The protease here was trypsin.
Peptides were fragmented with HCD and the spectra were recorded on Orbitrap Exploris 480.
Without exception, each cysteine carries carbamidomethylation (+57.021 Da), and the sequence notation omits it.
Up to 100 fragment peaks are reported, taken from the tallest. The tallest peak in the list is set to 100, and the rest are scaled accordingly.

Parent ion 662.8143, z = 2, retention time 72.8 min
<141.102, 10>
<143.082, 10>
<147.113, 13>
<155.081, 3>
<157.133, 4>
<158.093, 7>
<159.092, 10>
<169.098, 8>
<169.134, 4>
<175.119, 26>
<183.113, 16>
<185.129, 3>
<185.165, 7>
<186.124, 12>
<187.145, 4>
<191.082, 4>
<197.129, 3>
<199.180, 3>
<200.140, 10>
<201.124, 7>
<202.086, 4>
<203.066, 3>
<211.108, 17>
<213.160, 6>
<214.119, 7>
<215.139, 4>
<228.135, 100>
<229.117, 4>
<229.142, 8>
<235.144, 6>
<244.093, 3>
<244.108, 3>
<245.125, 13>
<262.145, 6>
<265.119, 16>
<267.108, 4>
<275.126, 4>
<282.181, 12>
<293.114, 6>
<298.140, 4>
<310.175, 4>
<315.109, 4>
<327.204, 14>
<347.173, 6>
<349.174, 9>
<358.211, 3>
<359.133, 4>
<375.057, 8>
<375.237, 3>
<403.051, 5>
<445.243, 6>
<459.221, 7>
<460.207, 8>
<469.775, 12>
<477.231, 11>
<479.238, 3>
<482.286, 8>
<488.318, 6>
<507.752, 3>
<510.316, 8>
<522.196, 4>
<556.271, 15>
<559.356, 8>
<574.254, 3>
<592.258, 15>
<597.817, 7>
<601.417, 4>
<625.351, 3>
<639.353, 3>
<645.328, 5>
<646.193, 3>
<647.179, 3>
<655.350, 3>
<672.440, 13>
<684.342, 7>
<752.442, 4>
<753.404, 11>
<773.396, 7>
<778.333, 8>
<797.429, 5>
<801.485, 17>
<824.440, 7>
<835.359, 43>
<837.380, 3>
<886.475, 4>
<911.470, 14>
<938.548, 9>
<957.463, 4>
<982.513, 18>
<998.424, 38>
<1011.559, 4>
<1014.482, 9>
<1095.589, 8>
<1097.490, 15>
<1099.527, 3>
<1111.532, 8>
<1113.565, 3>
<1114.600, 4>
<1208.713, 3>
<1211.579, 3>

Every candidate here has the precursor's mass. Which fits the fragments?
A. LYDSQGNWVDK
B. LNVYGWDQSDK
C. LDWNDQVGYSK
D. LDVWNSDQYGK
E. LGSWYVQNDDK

LNVYGWDQSDK, listed as B. b and y ions that find a matching peak: 2 for A, 10 for B, 2 for C, 2 for D and 1 for E.

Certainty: 0.99
Assigned peaks: 147.113 [y1]; 159.092 [immonium W]; 200.140 [a2]; 211.108 [b2-NH3]; 228.135 [b2]; 310.175 [b3-NH3]; 327.204 [b3]; 349.174 [y3]; 359.133 [internal-GWD]; 459.221 [y4-H2O]; 460.207 [y4-NH3]; 477.231 [y4]; 522.196 [internal-YGWD]; 574.254 [y5-H2O]; 592.258 [y5]; 778.333 [y6]; 835.359 [y7]; 998.424 [y8]; 1097.490 [y9]